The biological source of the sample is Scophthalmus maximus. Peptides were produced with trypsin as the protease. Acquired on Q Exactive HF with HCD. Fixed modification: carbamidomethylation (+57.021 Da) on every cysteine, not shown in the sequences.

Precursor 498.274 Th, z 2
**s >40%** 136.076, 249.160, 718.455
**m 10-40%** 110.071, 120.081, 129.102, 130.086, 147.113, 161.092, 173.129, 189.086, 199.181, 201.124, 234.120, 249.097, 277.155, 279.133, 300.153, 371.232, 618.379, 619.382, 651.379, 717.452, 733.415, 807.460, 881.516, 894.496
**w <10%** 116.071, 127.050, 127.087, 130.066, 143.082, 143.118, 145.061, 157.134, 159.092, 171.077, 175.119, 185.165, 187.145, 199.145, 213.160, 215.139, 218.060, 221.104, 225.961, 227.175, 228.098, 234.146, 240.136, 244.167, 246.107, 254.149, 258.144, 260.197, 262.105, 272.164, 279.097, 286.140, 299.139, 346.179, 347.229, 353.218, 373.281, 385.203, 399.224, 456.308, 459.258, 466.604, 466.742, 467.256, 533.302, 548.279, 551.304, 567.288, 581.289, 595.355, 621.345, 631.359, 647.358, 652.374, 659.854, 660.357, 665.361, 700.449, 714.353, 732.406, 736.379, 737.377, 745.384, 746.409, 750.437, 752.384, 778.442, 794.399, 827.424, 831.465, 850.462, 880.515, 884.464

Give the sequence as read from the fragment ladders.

The precursor sits at m/z 498.274 with charge 2+, so the neutral mass is 994.533 Da.

y series, read from the C-terminus, starting from water plus a proton (19.018):
y1 147.113: +128.095 = K
y2 260.197: +113.084 = L/I
y3 373.281: +113.084 = L/I
y5 651.379: +278.098 = a gap (could be D + Y, or F + M, in either order)
y6 750.437: +99.058 = V
y7 807.460: +57.023 = G
y8 894.496: +87.036 = S
From the final y ion to the whole peptide (MH+): 101.04 = T

b ladder as read from the N-terminus, with a proton (1.007) as the base:
b2 189.086: +188.079 = a gap (could be G + M, or S + T, in either order)
b3 246.107: +57.021 = G

Reading, N- to C-terminus: TSGV<278.098>LLK (unresolved stretches are given as masses). L = Leu or Ile.

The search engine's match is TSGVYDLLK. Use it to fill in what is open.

278.098: YD, 278.090 by calculation
Total: 994.534 Da calculated, 994.533 Da from the precursor.

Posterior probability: 99%
Interpreted peaks:
- y1, 147.113
- y2, 260.197
- y3, 373.281
- y5, 651.379
- y6, 750.437
- y7, 807.460
- y8, 894.496
- b2, 189.086
- b3, 246.107
- y1-H2O, 129.102
- y1-NH3, 130.086
- y6-NH3, 733.415
- b2-H2O, 171.077
- b3-H2O, 228.098
- a2, 161.092
- imm. Y, 136.076